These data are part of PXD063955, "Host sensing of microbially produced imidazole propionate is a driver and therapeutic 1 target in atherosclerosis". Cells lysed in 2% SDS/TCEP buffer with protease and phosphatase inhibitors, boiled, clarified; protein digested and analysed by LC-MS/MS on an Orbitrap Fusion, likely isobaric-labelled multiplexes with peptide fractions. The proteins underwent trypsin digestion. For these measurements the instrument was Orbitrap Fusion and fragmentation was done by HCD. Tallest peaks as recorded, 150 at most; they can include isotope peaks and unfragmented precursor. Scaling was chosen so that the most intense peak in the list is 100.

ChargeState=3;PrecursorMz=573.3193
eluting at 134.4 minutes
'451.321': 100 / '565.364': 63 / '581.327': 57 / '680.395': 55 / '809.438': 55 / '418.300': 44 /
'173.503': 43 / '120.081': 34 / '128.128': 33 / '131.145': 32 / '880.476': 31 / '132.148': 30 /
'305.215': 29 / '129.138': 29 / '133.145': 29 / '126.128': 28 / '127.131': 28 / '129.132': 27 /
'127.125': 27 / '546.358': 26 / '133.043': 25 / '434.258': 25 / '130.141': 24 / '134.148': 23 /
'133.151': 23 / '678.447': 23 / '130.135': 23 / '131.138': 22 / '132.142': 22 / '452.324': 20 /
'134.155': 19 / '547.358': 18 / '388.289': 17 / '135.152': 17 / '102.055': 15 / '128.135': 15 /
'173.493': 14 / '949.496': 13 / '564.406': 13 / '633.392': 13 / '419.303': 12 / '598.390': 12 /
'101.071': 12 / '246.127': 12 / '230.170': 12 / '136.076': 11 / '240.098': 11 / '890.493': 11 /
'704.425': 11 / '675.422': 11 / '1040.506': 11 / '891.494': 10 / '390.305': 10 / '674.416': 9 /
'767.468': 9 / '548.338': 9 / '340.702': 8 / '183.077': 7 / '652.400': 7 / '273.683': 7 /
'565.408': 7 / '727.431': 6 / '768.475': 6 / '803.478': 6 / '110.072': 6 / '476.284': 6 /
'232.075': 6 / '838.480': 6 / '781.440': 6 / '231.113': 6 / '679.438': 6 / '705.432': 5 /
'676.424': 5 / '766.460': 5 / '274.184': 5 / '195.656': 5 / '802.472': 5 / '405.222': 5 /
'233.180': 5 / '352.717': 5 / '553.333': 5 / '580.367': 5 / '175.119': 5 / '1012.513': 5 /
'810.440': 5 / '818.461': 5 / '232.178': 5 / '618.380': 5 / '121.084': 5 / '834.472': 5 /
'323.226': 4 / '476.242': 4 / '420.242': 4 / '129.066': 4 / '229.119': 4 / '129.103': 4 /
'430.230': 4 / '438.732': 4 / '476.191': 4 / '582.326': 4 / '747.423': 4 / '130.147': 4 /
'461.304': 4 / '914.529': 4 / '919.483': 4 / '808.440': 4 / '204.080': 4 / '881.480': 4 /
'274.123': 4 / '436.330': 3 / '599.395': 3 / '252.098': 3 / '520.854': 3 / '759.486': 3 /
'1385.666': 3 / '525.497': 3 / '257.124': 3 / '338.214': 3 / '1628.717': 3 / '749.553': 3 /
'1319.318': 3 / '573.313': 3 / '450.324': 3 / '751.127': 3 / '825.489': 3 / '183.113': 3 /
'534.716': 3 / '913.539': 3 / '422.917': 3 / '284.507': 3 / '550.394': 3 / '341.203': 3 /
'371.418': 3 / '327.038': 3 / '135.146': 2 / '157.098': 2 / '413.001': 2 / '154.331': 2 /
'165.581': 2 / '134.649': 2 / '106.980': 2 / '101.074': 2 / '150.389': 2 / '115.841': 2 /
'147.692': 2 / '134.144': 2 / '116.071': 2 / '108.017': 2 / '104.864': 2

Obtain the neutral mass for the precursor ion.
It is 1716.936 Da, since (m/z − 1.00728) × 3 gives that value.

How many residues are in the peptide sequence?
9 residues long.

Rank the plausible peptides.
(tmtpro)-EFVEAC(cam)LNK(tmtpro), 0.99

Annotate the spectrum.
[(102.055, "immonium E"), (120.081, "immonium F"), (121.084, "immonium F 13C"), (126.128, "reporter ion"), (127.125, "reporter ion"), (127.131, "reporter ion"), (128.128, "reporter ion"), (128.135, "reporter ion"), (129.132, "reporter ion"), (129.138, "reporter ion"), (130.135, "reporter ion"), (130.141, "reporter ion"), (130.147, "reporter ion"), (131.138, "reporter ion"), (131.145, "reporter ion"), (132.142, "reporter ion"), (132.148, "reporter ion"), (133.043, "immonium C(cam)"), (133.145, "reporter ion"), (133.151, "reporter ion"), (134.144, "reporter ion"), (134.148, "reporter ion"), (134.155, "reporter ion"), (135.146, "reporter ion"), (135.152, "reporter ion"), (204.080, "int(AC(cam)-CO)"), (229.119, "int(VE)"), (232.075, "int(AC(cam))"), (246.127, "int(C(cam)L-CO)"), (274.123, "int(C(cam)L)"), (305.215, "whole tag"), (434.258, "b1+"), (451.321, "y1+"), (452.324, "y1+ 13C"), (548.338, "y2-NH3+"), (553.333, "a2+"), (565.364, "y2+"), (581.327, "b2+"), (582.326, "b2+ 13C"), (652.400, "a3+"), (678.447, "y3+"), (680.395, "b3+"), (781.440, "a4+"), (809.438, "b4+"), (810.440, "b4+ 13C"), (838.480, "y4+"), (880.476, "b5+"), (881.480, "b5+ 13C"), (1012.513, "a6+"), (1040.506, "b6+")]